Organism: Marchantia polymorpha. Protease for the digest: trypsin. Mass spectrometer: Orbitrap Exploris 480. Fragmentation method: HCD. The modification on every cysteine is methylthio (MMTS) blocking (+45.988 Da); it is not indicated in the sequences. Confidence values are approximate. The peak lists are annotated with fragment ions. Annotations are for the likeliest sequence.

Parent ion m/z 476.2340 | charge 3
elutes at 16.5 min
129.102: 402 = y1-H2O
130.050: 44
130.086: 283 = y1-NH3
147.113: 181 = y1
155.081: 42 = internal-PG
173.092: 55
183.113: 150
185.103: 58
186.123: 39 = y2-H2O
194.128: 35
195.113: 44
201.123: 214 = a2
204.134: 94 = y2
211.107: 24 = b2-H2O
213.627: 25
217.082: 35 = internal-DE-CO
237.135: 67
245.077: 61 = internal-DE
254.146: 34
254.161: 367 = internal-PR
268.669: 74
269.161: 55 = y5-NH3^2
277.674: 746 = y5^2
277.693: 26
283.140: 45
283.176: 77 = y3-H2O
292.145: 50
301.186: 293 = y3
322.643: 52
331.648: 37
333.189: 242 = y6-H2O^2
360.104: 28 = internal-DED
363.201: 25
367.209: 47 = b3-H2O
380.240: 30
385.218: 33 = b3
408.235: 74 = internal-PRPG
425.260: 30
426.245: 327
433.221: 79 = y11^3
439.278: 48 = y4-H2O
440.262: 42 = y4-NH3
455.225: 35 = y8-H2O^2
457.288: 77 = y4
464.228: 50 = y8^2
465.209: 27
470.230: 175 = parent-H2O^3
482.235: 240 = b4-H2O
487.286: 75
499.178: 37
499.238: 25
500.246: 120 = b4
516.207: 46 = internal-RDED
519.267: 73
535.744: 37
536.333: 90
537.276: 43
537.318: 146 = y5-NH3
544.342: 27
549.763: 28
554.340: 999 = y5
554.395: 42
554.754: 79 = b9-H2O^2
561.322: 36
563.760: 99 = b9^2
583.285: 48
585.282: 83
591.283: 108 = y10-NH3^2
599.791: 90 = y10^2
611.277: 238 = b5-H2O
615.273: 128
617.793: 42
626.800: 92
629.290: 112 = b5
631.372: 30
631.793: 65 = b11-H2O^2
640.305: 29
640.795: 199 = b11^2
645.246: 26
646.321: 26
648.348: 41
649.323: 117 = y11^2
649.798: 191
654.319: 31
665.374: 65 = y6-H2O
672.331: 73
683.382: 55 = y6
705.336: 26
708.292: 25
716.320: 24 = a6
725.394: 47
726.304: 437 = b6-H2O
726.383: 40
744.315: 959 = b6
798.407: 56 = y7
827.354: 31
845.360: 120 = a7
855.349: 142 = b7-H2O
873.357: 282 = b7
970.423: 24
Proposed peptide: EVRDEDEPRPGK (high, 99%)
Modified residues: none; Molecular formula: C58H95N19O23; Explained intensity: 76%; Bonds covered: 11 of 11; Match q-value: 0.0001; Protein's organism: Marchantia polymorpha; Neutral mass: 1425.680 Da; Stretches of unproven order: none